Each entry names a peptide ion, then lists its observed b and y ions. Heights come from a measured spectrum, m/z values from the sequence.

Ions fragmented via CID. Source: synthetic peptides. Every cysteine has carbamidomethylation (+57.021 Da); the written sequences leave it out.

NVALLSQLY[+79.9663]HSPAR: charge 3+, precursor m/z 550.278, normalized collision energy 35
> 214.1186 6 b2
> 285.1557 3 b3
> 398.2398 2 b4
> 511.3239 2 b5
> 526.2397 8 y8++
> 569.7557 5 y9++
> 626.2977 8 y10++
> 682.8397 16 y11++
> 718.3583 100 y12++

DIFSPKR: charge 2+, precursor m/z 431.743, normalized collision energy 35
> 175.1190 5 y1
> 229.1183 24 b2
> 244.1530 3 y4++
> 303.2139 2 y2
> 317.6872 78 y5++
> 374.2292 32 y6++
> 376.1867 10 b3
> 400.2667 27 y3
> 463.2187 4 b4
> 487.2987 48 y4
> 560.2715 2 b5
> 634.3671 100 y5

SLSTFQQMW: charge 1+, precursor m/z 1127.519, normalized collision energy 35
> 336.1376 2 y2
> 464.1962 6 y3
> 536.2715 3 b5
> 592.2548 13 y4
> 664.3301 6 b6
> 739.3232 20 y5
> 792.3887 37 b7
> 840.3709 8 y6
> 923.4291 100 b8
> 927.4029 13 y7

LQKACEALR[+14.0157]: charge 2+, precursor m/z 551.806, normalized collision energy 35
> 189.1346 7 y1
> 242.1499 22 b2
> 251.6528 2 y4++
> 301.1600 3 b5++
> 302.2187 5 y2
> 370.2449 6 b3
> 373.2558 12 y3
> 431.2342 100 y7++
> 441.2820 15 b4
> 457.7419 4 b8++
> 495.2635 15 y8++
> 502.2984 10 y4
> 601.3126 4 b5
> 662.3290 40 y5
> 730.3552 7 b6
> 733.3661 83 y6
> 801.3923 4 b7
> 861.4611 70 y7
> 914.4764 10 b8

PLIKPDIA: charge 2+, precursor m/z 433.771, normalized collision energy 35
> 203.1390 4 y2
> 211.1441 43 b2
> 318.1660 2 y3
> 324.2282 13 b3
> 332.7050 15 b6++
> 385.2445 1 y7++
> 389.2471 91 b7++
> 415.2187 19 y4
> 452.3231 3 b4
> 543.3137 18 y5
> 549.3759 1 b5
> 656.3978 100 y6
> 664.4028 10 b6
> 769.4818 16 y7
> 777.4869 20 b7

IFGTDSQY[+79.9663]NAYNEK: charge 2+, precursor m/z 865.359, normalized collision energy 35
> 261.1598 8 b2
> 276.1554 8 y2
> 318.1812 6 b3
> 390.1983 38 y3
> 419.2289 8 b4
> 491.1893 2 y7++
> 534.2559 19 b5
> 553.2617 45 y4
> 555.2186 2 y8++
> 598.7346 9 y9++
> 621.2878 4 b6
> 624.2988 20 y5
> 656.2481 7 y10++
> 706.7719 13 y11++
> 735.2827 76 y12++
> 738.3417 43 y6
> 749.3464 15 b7
> 808.8169 62 y13++
> 981.3713 73 y7
> 992.3761 18 b8
> 1106.4191 9 b9
> 1109.4299 12 y8
> 1177.4562 22 b10
> 1196.4619 100 y9
> 1311.4889 46 y10
> 1340.5195 26 b11
> 1412.5366 10 y11
> 1454.5624 5 b12
> 1469.5581 34 y12
> 1583.6050 7 b13